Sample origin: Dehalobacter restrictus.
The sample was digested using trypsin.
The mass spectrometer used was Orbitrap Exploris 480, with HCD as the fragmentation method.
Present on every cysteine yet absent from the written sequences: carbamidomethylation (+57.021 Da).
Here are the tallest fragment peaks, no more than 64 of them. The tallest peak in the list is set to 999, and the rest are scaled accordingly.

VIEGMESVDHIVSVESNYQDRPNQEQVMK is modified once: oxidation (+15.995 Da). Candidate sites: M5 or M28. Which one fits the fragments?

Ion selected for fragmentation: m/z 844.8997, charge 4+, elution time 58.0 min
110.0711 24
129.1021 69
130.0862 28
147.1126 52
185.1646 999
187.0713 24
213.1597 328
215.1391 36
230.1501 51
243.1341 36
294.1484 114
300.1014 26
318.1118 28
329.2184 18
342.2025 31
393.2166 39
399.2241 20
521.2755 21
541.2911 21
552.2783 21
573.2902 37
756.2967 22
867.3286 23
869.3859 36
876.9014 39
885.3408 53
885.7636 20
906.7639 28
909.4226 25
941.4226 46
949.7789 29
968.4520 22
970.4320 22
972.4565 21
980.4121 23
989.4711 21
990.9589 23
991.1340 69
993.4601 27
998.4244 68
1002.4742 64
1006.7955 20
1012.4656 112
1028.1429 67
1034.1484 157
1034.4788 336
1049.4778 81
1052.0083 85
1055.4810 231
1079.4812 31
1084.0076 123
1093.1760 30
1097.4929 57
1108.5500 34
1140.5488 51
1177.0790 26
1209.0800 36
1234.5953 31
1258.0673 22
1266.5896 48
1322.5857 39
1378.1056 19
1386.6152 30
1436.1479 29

ion(s): y(2) at 294.1484, y(17)++ at 1034.4788 and y(18)++ at 1084.0076 | fits: M28 | does not fit: M5. The site is M28, that is, VIEGMESVDHIVSVESNYQDRPNQEQVM[Oxidation]K.

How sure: 99%
Marked peaks:
ion	m/z
immonium H	110.0711
y(1)-H2O	129.1021
y(1)-NH3	130.0862
y(1)	147.1126
a(2)	185.1646
internal EG	187.0713
b(2)	213.1597
internal IE-CO	215.1391
y(2)-CH4SO	230.1501
internal IE	243.1341
y(2)	294.1484
internal EGM-H2O	300.1014
internal EGM	318.1118
y(3)-CH4SO	329.2184
b(3)	342.2025
y(3)	393.2166
b(4)	399.2241
y(4)	521.2755
y(9)-CH4SO++	541.2911
y(9)++	573.2902
y(14)++	876.9014
y(23)+++	906.7639
y(15)-CH4SO++	909.4226
y(15)++	941.4226
y(24)+++	949.7789
y(8)	989.4711
y(16)++	990.9589
y(25)+++	993.4601
y(17)-CH4SO++	1002.4742
y(26)+++	1012.4656
y(17)++	1034.4788
y(18)-CH4SO++	1052.0083
y(27)+++	1055.4810
b(10)-H2O	1079.4812
y(18)++	1084.0076
y(28)+++	1093.1760
b(10)	1097.4929
y(19)-CH4SO++	1108.5500
y(19)++	1140.5488
y(20)-CH4SO++	1177.0790
y(20)++	1209.0800
y(21)-CH4SO++	1234.5953
y(21)++	1266.5896